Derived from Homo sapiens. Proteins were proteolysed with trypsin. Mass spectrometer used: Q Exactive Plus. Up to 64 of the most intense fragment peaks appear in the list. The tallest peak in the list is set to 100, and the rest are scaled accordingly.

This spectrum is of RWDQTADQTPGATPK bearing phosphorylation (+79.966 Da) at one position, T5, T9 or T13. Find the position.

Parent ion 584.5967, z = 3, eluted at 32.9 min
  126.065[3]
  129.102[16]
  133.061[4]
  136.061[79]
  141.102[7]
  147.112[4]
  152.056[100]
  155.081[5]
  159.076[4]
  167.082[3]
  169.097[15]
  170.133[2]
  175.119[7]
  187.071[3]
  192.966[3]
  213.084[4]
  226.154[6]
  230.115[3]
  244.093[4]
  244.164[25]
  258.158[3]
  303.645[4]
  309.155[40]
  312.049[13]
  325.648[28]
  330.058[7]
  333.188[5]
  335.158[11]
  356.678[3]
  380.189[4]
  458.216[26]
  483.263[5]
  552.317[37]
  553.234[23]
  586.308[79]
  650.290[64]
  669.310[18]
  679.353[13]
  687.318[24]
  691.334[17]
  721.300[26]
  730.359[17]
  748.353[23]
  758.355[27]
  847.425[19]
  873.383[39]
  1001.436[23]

ion(s): y6(2+) at 325.648, y5 at 553.234 and y6 at 650.290 | fits: T13 | does not fit: T9. The ions y6(2+) at 325.648, y6 at 650.290 and b7 at 873.383 fit T13 and not T5. T13 is the site: RWDQTADQTPGAT[+79.9663]PK.

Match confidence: 99%
Interpreted peaks: y1-H2O 129.102, y1 147.112, y2-H2O 226.154, y2 244.164, y6(2+) 325.648, b5-H2O(2+) 335.158, b3 458.216, y6-H3PO4 552.317, y5 553.234, y6 650.290, b5-H2O 669.310, b5 687.318, a6 730.359, b6 758.355, b7 873.383, b8 1001.436